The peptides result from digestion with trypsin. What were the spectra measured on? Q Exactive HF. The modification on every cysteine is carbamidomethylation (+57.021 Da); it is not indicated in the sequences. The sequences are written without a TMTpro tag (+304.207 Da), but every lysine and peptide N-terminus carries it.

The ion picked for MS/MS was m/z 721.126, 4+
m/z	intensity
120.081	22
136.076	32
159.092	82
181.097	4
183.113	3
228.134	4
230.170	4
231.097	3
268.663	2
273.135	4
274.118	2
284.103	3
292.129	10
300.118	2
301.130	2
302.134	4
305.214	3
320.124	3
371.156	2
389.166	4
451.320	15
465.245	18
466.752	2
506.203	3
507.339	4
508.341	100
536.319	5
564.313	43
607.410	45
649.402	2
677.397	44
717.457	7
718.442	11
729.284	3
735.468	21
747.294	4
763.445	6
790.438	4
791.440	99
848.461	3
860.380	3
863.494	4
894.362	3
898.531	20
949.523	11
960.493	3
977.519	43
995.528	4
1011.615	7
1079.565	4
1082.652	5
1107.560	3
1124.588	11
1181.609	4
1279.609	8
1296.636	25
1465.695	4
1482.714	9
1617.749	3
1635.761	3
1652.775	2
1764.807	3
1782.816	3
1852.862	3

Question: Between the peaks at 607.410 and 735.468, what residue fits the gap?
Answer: Gap of 128.058 observed, consistent with residue mass 128.059 for glutamine (Q).

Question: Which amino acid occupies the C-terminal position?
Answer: Lysine [K].

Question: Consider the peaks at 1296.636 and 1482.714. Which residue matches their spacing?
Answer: With a residue mass of 186.079, tryptophan (W) matches the gap of 186.078.

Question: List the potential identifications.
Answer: CVLNWFGDWSTEALYQVGK
Estimated confidence: 99%

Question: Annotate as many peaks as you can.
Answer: 508.341 is y2; 791.440 is b4; 159.092 is immonium W; 607.410 is y3; 677.397 is b3; 977.519 is b5; 564.313 is b2; 136.076 is immonium Y; 1296.636 is b8; 120.081 is immonium F; 735.468 is y4; 898.531 is y5; 465.245 is b1; 451.320 is y1; 718.442 is y4-NH3; 949.523 is a5; 1124.588 is b6; 292.129 is internal YQ; 1482.714 is b9; 1279.609 is b8-NH3; 717.457 is y4-H2O; 1011.615 is y6; 763.445 is a4; 536.319 is a2; 1082.652 is y7; 1181.609 is b7; 302.134 is internal TEA; 228.134 is internal LN; 389.166 is internal STEA; 1465.695 is b9-NH3; 273.135 is internal NW-CO; 320.124 is internal FGD; 1852.862 is b13-H2O; 506.203 is internal WFGD; 305.214 is tag ion; 1107.560 is b6-NH3; 1782.816 is b12-NH3; 231.097 is internal TE; 960.493 is b5-NH3; 649.402 is a3; 301.130 is internal NW; 274.118 is internal WS; 1652.775 is b11-H2O

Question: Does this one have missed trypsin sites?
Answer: Missed cleavages: none.

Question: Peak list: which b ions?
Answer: b1, b2, b3, b4, b5, b6, b7, b8 and b9.